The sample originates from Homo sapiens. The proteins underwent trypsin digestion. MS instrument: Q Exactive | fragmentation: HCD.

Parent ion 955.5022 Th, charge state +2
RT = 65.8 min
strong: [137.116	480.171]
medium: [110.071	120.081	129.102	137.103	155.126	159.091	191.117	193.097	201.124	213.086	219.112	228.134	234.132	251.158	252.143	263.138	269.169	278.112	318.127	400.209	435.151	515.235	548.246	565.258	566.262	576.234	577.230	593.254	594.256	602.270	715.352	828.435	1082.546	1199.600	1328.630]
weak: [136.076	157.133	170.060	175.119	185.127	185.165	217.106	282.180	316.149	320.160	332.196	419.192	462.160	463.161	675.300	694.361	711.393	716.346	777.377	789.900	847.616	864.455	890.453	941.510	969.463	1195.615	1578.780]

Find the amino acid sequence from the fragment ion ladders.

Precursor: m/z 955.5022; charge: 2+; neutral mass: 1908.990 Da.

Take water plus a proton (19.018) as the start and read the y series from the C-terminus:
y1 155.126: +136.108 = K(+8.01)
y2 269.169: +114.043 = N
y3 400.209: +131.040 = M
y4 515.235: +115.026 = D
y5 602.270: +87.035 = S
y6 715.352: +113.082 = L/I
y7 828.435: +113.083 = L/I
y8 941.510: +113.075 = L/I
y10 1199.600: +258.090 = tentatively E + E
y ion 1578.780: +379.180 = a stretch that the mass alone does not identify
Last y ion to MH+: 331.22 = a stretch that the mass alone does not identify

Starting from a proton (1.007), the b series reads from the N-terminus:
b2 219.112: +218.105 = a gap (could be A + F, in either order)
b3 332.196: +113.084 = L/I
b ion 711.393: +379.197 = a stretch that the mass alone does not identify
b ion 969.463: +258.070 = tentatively E + E

These singly charged ions give only part of the sequence: [218.105 Da]L[379.197 Da][258.070 Da]LLLSDMNK(+8). Any L could be I.

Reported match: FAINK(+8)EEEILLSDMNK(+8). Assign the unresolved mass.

218.105 Da is FA, whose residues add up to 218.106.
379.197 Da is NK(+8)E, whose residues add up to 379.195.
258.070 Da is EE, whose residues add up to 258.085.
Total: 1908.984 Da calculated, 1908.990 Da from the precursor.

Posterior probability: 99%
Peak labels: 155.126 is y1, 269.169 is y2, 400.209 is y3, 515.235 is y4, 602.270 is y5, 715.352 is y6, 828.435 is y7, 941.510 is y8, 1199.600 is y10, 1578.780 is y13, 789.900 is y13 2+, 219.112 is b2, 332.196 is b3, 711.393 is b6, 969.463 is b8, 137.116 is y1-H2O, 251.158 is y2-H2O, 252.143 is y2-NH3, 694.361 is b6-NH3, 191.117 is a2, 316.149 is internal-LSD, 120.081 is imm. F